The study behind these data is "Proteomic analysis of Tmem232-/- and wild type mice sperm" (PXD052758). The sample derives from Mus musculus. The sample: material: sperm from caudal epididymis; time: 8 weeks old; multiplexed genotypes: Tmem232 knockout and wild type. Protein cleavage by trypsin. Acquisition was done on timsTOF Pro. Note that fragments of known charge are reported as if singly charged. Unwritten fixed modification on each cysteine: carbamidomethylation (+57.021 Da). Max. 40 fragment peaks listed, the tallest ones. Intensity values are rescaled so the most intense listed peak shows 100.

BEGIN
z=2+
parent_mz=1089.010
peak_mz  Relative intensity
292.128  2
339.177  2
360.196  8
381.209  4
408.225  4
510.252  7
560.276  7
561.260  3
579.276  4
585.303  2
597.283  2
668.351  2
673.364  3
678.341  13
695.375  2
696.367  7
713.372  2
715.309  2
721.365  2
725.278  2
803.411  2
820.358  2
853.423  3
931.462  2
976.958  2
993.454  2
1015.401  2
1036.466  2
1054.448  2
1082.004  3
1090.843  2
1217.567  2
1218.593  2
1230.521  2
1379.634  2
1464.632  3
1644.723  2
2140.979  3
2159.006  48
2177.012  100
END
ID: QPTVTSVCSESAQELAEGQR
Probability: 90%
Bonds covered: 5 of 19; Source protein: PDZ and LIM domain protein 5 (Pdlim5, Q8CI51); Location: 206-225; Neutral mass: 2176.005 Da
Peak labels:
| m/z | ion |
|---|---|
| 360.196 | y3 |
| 560.276 | y5 |
| 673.364 | y6 |
| 1217.567 | y11 |
| 1464.632 | y13 |
| 713.372 | b7 |
| 408.225 | b4-H2O |
| 510.252 | b5-NH3 |
| 597.283 | b6-NH3 |
| 695.375 | b7-H2O |
| 1230.521 | b12-NH3 |
| 2177.012 | precursor |